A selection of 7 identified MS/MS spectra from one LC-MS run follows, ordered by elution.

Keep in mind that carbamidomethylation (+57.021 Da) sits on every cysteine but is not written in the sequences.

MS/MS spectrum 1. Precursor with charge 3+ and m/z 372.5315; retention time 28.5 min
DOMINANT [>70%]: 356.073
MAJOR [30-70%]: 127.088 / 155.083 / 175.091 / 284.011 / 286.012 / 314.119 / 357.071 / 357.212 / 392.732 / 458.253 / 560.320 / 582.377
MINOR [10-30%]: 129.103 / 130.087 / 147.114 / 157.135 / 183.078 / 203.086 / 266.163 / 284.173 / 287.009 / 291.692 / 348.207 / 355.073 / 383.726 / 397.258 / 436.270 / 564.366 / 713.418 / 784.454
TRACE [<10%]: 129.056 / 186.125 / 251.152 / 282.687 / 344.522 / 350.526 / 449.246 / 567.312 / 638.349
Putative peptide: EAMAMGKLHK, 99%
Mass error: +8.9 ppm
Neutral mass: 1114.573 Da
Order taken from the database: E1-A2, G6-K7
Peak labels:
129.103 → y1-H2O
130.087 → y1-NH3
147.114 → y1
183.078 → b2-H2O
266.163 → y2-H2O
284.173 → y2
291.692 → y5++
314.119 → b3-H2O
357.212 → y6++
392.732 → y7++
397.258 → y3
436.270 → internal GKLH
458.253 → y8++
582.377 → y5
713.418 → y6
784.454 → y7

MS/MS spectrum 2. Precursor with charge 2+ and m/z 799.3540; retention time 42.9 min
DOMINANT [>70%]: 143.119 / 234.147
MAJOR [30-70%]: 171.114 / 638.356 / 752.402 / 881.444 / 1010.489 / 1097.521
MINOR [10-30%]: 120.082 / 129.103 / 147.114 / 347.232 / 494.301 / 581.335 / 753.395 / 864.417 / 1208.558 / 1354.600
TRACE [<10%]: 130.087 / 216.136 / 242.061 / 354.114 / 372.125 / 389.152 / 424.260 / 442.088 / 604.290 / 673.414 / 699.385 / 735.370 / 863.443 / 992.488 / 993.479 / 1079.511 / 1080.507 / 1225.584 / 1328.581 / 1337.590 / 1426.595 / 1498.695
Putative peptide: (+42.01)-GICQSEENGSFLSK, 90%
Mass error: -9.7 ppm
Neutral mass: 1596.693 Da
Order taken from the database: I2-C3
Peak labels:
120.082 → imm(F)
129.103 → y1-H2O
130.087 → y1-NH3
147.114 → y1
216.136 → y2-H2O
234.147 → y2
347.232 → y3
494.301 → y4
581.335 → y5
604.290 → y11-H2O++
638.356 → y6
735.370 → y7-NH3
752.402 → y7
864.417 → y8-NH3
881.444 → y8
1010.489 → y9
1079.511 → y10-H2O
1080.507 → y10-H2O 13C
1097.521 → y10
1208.558 → y11-NH3
1225.584 → y11
1498.695 → y13

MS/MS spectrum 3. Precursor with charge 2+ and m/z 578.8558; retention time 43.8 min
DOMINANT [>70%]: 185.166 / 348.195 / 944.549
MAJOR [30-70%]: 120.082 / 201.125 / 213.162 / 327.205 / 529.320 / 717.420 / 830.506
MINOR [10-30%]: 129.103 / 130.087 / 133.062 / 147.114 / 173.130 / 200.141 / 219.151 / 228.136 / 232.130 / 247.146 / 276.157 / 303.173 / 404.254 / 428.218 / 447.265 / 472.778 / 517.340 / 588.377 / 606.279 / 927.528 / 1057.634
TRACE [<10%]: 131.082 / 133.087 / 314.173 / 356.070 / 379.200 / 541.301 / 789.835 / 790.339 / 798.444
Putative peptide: VLNLEALKQ(+0.98)K, 99%
Mass error: +9.3 ppm
Neutral mass: 1155.697 Da
Order taken from the database: none
Peak labels:
129.103 → y1-H2O
130.087 → y1-NH3
147.114 → y1
185.166 → a2
200.141 → internal LN-CO
213.162 → b2
228.136 → internal LN
276.157 → y2
314.173 → internal LEA
327.205 → b3
404.254 → y3
428.218 → internal NLEA
472.778 → y8++
517.340 → y4
529.320 → y9++
588.377 → y5
717.420 → y6
830.506 → y7
927.528 → y8-NH3
944.549 → y8
1057.634 → y9

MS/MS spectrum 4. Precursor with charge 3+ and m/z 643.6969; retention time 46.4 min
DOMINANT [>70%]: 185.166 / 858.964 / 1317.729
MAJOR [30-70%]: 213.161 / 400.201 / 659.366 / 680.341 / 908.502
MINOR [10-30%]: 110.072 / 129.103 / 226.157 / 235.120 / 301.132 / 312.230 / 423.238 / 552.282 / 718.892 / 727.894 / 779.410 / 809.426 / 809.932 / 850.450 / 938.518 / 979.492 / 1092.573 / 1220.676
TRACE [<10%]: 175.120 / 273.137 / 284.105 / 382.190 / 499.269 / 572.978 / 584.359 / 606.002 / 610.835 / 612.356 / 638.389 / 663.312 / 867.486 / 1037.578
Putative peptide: IVVYHPKIEAVQEFTR, 99%
Mass error: +8.7 ppm
Neutral mass: 1928.069 Da
Order taken from the database: F14-T15
Peak labels:
110.072 → imm(H)
175.120 → y1
185.166 → a2
213.161 → b2
226.157 → internal PK
235.120 → internal HP
273.137 → internal YH-CO
301.132 → internal YH
312.230 → b3
400.201 → internal VYH
423.238 → y3
499.269 → internal VVYH
552.282 → y4
572.978 → y14+++
584.359 → a5
606.002 → y15+++
610.835 → y10++
612.356 → b5
638.389 → internal PKIEAV
659.366 → y11++
663.312 → y5-NH3
680.341 → y5
718.892 → y12-H2O++
727.894 → y12++
779.410 → y6
809.426 → y13++
809.932 → y13++ 13C
850.450 → y7
858.964 → y14++
908.502 → y15++
979.492 → y8
1092.573 → y9
1220.676 → y10
1317.729 → y11

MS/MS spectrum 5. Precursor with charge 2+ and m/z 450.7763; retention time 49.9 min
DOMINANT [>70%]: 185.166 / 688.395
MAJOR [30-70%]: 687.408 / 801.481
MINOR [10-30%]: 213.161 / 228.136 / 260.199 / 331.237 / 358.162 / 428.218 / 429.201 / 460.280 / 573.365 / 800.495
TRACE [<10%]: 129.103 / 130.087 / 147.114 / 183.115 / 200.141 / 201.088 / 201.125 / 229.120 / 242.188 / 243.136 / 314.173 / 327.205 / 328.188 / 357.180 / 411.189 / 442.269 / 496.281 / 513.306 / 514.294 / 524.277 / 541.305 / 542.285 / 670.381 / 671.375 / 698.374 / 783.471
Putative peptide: VLN(+0.98)LEALK, 99%
Mass error: +5.8 ppm
Neutral mass: 899.538 Da
Order taken from the database: none
Peak labels:
129.103 → y1-H2O
130.087 → y1-NH3
147.114 → y1
185.166 → a2
201.088 → internal EA
201.125 → internal LN(+0.98)-CO
213.161 → b2
229.120 → internal LN(+0.98)
242.188 → y2-H2O
243.136 → internal LE
260.199 → y2
314.173 → internal LEA
328.188 → b3
331.237 → y3
358.162 → internal N(+0.98)LE
429.201 → internal N(+0.98)LEA
442.269 → y4-H2O
460.280 → y4
573.365 → y5
670.381 → y6-H2O
688.395 → y6
783.471 → y7-H2O
801.481 → y7

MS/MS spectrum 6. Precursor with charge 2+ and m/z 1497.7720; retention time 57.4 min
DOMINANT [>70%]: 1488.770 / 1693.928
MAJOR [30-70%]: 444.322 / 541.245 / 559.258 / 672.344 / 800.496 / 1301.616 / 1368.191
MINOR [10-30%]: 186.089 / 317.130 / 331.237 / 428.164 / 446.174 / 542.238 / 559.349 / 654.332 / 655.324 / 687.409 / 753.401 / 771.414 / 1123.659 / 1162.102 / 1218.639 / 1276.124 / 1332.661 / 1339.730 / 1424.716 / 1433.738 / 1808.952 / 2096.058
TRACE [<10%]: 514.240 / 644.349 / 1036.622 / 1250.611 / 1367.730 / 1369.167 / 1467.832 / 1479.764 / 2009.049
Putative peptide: EMGQLIVQSAEDPEKSESHVIQDIALK, 99%
Mass error: +9.3 ppm
Neutral mass: 2993.529 Da
Order taken from the database: E1-M2, G3-Q4, A10-E11, P13-E14, S16-E17, H19-V20, A25-L26
Peak labels:
186.089 → internal GQ
317.130 → internal MGQ
331.237 → y3
428.164 → b4-H2O
444.322 → y4
446.174 → b4
541.245 → b5-H2O
542.238 → b5-NH3
559.258 → b5
559.349 → y5
644.349 → a6
654.332 → b6-H2O
655.324 → b6-NH3
672.344 → b6
687.409 → y6
753.401 → b7-H2O
771.414 → b7
800.496 → y7
1036.622 → y9
1123.659 → y10
1162.102 → y21++
1218.639 → y22++
1276.124 → b23++
1301.616 → b12
1332.661 → b24++
1339.730 → y12
1367.730 → y25++
1424.716 → b26++
1467.832 → y13
1488.770 → parent-H2O++
1693.928 → y15
1808.952 → y16
2009.049 → y18
2096.058 → y19

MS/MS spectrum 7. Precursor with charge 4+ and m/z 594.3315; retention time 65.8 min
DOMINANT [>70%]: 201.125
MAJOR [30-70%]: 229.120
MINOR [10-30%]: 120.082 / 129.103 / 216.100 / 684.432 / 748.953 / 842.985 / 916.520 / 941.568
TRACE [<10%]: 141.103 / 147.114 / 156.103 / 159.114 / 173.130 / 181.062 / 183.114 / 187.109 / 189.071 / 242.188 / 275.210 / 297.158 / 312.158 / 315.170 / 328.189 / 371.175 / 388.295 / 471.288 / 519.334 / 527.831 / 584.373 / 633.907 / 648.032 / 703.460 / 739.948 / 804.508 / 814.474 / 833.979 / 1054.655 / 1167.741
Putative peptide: DIVSQFGMETVILHTALMLKK, 99%
Mass error: +7.1 ppm
Neutral mass: 2373.297 Da
Order taken from the database: D1-I2, S4-Q5, A16-L17
Peak labels:
120.082 → imm(F)
129.103 → y1-H2O
147.114 → y1
159.114 → internal VS-CO
187.109 → internal VS
189.071 → internal GM
201.125 → a2
216.100 → internal SQ
229.120 → b2
242.188 → internal LK
275.210 → y2
297.158 → internal VSQ-H2O
315.170 → internal VSQ
328.189 → b3
388.295 → y3
471.288 → y8++
519.334 → y4
527.831 → y9++
584.373 → y10++
633.907 → y11++
684.432 → y12++
703.460 → y6
739.948 → y13-H2O++
748.953 → y13++
804.508 → y7
814.474 → y14++
833.979 → y15-H2O++
842.985 → y15++
916.520 → y16++
941.568 → y8
1054.655 → y9
1167.741 → y10

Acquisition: Organism of origin: Homo sapiens. Enzyme: trypsin. Fragmentation technique: HCD.